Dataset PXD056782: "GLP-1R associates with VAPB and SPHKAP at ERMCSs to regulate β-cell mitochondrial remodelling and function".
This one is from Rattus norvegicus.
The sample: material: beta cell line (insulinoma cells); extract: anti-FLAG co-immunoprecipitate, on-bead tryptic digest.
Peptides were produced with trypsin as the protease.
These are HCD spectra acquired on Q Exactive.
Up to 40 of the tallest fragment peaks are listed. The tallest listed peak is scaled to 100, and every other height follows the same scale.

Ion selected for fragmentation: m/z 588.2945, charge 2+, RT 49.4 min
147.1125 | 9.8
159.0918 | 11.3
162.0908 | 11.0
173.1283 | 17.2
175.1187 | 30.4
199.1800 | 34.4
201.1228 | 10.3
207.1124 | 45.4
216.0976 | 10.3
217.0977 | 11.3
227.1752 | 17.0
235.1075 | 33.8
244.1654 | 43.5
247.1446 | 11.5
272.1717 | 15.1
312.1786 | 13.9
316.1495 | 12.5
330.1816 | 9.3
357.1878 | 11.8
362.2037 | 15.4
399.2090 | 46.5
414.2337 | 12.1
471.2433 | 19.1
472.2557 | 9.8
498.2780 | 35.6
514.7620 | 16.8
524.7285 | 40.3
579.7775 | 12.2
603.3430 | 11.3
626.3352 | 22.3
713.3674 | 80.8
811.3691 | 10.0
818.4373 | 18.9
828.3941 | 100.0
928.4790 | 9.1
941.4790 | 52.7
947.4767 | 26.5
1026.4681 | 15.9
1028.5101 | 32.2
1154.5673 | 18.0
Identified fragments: [(175.1187, "y1"), (312.1786, "y2"), (399.2090, "y3"), (498.2780, "y4"), (626.3352, "y5"), (713.3674, "y6"), (357.1878, "y6 2+"), (828.3941, "y7"), (941.4790, "y8"), (471.2433, "y8 2+"), (1028.5101, "y9"), (514.7620, "y9 2+"), (235.1075, "b2"), (811.3691, "y7-NH3"), (217.0977, "b2-H2O"), (330.1816, "b3-H2O"), (207.1124, "a2"), (579.7775, "p-NH3 2+"), (173.1283, "int SL-CO"), (201.1228, "int SL"), (216.0976, "int SQ"), (316.1495, "int SLD")]
First choice: FSLDSQVSHR [0.99]
Modifications: none; Calculated mass: 1174.5731 Da; Backbone bonds with an ion: 9 of 9; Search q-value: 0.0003